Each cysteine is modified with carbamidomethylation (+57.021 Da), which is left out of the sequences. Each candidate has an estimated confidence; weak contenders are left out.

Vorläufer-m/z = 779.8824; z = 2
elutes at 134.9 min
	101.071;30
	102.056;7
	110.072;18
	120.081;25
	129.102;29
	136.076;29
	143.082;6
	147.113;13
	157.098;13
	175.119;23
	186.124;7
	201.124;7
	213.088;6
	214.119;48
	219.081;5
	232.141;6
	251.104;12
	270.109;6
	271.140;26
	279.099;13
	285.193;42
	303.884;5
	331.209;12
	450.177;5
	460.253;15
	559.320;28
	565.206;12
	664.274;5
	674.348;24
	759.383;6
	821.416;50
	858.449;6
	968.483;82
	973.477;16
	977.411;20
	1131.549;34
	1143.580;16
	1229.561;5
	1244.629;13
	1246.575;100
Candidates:
#1 VGGVN[+0.9840]YFFDVEVGR (99%)
Molecular formula: C72H103N17O22
Calculated monoisotopic mass: 1557.7464 Da
Matched intensity: 67%
Bond coverage: 12 of 13
Protein match: Cystatin-SN (CST1, P01037)
Location: 78-91
Observed mass: 1557.750 Da
Residues the ladder does not order: V1-G2
Peak assignments: [(102.056, "imm(E)"), (120.081, "imm(F)"), (129.102, "a2"), (136.076, "imm(Y)"), (157.098, "b2"), (175.119, "y1"), (186.124, "a3"), (214.119, "b3"), (232.141, "y2"), (251.104, "int(N[+0.9840]Y-CO)"), (279.099, "int(N[+0.9840]Y)"), (331.209, "y3"), (460.253, "y4"), (559.320, "y5"), (674.348, "y6"), (821.416, "y7"), (968.483, "y8"), (1131.549, "y9"), (1246.575, "y10")]

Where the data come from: The material is from Homo sapiens. Fragment ions were generated by HCD.